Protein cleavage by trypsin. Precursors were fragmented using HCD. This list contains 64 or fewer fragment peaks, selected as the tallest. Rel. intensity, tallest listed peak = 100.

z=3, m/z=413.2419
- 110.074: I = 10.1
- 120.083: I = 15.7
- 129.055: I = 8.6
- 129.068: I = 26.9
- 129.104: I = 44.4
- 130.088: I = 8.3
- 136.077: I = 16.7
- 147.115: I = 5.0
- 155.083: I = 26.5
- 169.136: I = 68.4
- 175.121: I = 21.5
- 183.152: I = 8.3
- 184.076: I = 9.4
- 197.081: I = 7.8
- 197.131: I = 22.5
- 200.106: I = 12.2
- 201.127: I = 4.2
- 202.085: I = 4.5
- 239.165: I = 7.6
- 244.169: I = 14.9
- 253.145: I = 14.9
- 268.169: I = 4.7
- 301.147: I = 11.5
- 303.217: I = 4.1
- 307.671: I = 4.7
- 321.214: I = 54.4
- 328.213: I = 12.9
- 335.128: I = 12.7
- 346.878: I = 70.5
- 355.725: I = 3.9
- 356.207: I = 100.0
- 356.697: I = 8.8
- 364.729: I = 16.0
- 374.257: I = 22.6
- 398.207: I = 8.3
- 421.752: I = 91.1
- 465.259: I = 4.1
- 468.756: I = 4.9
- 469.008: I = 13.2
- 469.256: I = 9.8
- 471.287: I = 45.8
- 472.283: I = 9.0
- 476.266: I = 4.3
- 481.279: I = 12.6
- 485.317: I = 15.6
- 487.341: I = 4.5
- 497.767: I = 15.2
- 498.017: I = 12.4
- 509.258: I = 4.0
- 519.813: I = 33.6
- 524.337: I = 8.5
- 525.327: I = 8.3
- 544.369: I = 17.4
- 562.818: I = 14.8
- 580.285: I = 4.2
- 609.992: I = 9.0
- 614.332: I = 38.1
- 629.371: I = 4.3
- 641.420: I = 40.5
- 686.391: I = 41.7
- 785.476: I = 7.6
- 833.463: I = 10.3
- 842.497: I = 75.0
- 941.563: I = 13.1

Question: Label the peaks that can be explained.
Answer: y1 +R = 175.121; y2 +K = 303.217; y3 +A = 374.257; y4 +L = 487.341; y5 +G = 544.369; y6 +P = 641.420; y6++ = 321.214; y7++ +S = 364.729; y8 +G = 785.476; y9 +G = 842.497; y9++ = 421.752; y10 +V = 941.563; y10++ = 471.287; y11++ +P = 519.813; y11+++ = 346.878; b2 +AG = 129.068; b3 +A = 200.106; y7-H2O++ = 355.725; internal-PG = 155.083; internal-PV-CO = 169.136; internal-GGS-H2O = 184.076; internal-PV = 197.131; internal-GGS = 202.085; internal-APV = 268.169; internal-PVGGS = 398.207

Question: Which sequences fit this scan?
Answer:
1) AGAPVGGSPGLAKR [0.99]